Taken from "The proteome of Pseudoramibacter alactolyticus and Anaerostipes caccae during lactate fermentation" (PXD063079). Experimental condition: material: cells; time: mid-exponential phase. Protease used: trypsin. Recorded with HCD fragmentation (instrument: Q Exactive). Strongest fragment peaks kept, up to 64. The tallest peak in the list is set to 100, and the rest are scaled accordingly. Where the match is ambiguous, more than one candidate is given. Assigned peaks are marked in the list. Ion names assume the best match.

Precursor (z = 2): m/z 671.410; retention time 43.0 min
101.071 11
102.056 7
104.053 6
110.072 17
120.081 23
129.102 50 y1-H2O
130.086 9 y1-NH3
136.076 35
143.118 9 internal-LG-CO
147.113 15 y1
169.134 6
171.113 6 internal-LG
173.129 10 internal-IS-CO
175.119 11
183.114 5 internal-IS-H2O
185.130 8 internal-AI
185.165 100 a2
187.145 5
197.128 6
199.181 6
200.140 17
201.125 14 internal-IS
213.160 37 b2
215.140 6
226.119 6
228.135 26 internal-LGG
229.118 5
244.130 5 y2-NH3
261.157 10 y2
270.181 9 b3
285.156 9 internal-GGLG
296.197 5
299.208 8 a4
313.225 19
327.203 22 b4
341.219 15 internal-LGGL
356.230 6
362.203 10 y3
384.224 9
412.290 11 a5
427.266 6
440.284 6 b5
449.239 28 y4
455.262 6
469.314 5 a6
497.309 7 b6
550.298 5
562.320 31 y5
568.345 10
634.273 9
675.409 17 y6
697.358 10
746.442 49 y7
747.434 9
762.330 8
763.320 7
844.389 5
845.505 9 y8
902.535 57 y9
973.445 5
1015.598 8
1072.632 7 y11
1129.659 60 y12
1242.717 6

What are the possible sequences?
VLGGLGVAIISTNK
How sure: confident, 99%